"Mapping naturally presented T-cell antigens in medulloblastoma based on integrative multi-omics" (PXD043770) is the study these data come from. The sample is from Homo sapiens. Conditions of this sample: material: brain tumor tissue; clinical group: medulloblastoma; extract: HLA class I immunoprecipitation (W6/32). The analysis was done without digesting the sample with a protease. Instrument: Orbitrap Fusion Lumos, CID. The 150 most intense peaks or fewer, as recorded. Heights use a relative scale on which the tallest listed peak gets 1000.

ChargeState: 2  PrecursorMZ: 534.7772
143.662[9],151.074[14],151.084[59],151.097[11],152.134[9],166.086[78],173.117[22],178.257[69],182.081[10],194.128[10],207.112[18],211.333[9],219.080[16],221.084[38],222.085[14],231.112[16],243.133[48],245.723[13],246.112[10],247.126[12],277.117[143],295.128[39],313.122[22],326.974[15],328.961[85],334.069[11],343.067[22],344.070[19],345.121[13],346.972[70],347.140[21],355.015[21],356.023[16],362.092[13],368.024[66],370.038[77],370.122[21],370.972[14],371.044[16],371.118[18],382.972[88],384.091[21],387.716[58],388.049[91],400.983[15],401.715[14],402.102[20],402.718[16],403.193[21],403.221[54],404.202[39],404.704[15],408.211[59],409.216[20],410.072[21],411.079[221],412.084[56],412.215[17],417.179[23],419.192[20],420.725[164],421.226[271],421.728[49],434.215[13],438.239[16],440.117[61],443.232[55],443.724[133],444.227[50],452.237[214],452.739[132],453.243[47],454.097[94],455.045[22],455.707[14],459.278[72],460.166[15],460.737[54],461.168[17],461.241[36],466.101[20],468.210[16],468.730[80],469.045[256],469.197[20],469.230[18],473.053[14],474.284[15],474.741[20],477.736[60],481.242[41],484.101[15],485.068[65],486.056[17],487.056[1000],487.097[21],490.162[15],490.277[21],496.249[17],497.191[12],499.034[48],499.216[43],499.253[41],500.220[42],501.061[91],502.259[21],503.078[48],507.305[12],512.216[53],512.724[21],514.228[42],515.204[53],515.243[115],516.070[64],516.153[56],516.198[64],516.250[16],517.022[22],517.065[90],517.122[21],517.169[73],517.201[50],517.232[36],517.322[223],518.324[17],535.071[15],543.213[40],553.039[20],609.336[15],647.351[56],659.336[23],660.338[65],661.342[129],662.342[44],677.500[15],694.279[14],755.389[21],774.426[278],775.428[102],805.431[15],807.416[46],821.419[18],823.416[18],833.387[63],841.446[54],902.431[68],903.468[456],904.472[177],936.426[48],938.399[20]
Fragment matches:
| m/z | ion |
|---|---|
| 166.086 | y1 |
| 295.128 | y2 |
| 408.211 | y3 |
| 434.215 | b3 |
| 661.342 | b6 |
| 774.426 | b7 |
| 387.716 | b7^2 |
| 903.468 | b8 |
| 452.237 | b8^2 |
| 277.117 | y2-H2O |
| 443.232 | b8-H2O^2 |
| 443.724 | b8-NH3^2 |
| 409.216 | y3 M+1 |
| 444.227 | b8-NH3^2 M+1 |
| 452.739 | b8^2 M+1 |
| 453.243 | b8^2 M+2 |
| 662.342 | b6 M+1 |
| 775.428 | b7 M+1 |
| 904.472 | b8 M+1 |
Peptide matches:
1) RYNGGLLEF, probability 60%
2) RFNKDIEF, probability 30%
The fragments do not clearly separate these candidates.